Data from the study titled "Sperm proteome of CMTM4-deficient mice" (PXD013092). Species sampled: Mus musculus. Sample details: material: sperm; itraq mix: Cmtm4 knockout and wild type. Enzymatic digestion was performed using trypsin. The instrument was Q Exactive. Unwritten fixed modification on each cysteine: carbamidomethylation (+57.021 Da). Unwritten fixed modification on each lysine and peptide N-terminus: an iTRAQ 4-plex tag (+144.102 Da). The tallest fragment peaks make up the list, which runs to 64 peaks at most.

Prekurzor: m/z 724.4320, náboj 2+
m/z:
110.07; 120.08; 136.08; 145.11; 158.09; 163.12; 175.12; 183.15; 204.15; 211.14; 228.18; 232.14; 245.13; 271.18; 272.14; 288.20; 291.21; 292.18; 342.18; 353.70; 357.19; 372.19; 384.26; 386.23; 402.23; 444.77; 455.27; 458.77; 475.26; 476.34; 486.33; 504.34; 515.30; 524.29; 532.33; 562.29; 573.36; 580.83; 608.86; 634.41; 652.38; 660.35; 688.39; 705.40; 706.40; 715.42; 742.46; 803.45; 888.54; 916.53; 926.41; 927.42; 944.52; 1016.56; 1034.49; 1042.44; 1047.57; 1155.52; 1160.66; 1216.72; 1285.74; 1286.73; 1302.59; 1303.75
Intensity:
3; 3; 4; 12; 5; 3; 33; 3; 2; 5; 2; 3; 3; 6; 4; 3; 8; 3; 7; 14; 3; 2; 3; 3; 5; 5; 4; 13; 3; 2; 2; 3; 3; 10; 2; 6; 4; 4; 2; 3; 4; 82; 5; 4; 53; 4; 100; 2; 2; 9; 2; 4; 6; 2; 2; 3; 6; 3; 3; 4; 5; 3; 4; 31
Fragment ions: 175.12 is y1, 288.20 is y2, 532.33 is y4, 742.46 is y6, 944.52 is y8, 1216.72 is y9, 608.86 is y9++, 232.14 is b1, 504.34 is b2, 706.40 is b4, 803.45 is b5, 402.23 is b5++, 916.53 is b6, 458.77 is b6++, 1047.57 is b7, 524.29 is b7++, 1160.66 is b8, 580.83 is b8++, 158.09 is y1-NH3, 271.18 is y2-NH3, 384.26 is y3-NH3, 515.30 is y4-NH3, 486.33 is b2-H2O, 573.36 is b3-H2O, 688.39 is b4-H2O, 204.15 is a1, 476.34 is a2, 888.54 is a6, 715.42 is prec-H2O++, 183.15 is internal-PI-CO, 211.14 is internal-PI, 245.13 is internal-IM, 342.18 is internal-PIM, 455.27 is internal-PIML, 475.26 is internal-KSD, 145.11 is cleaved tag
Best candidate: SKSDPIMLLR
Match confidence: 99%
Other possibilities: n/a
Modifications: only the fixed ones; Molecular formula: C58[13C]6H114N16[15N]2O17S; Theoretical neutral mass: 1446.8472 Da; Cleavages seen: 8 of 9; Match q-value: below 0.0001; Protein match: Pyruvate dehydrogenase E1 component subunit alpha, testis-specific form, mitochondrial (Pdha2, P35487); Residues: 313-322; Species: Mus musculus; Observed mass: 1446.849 Da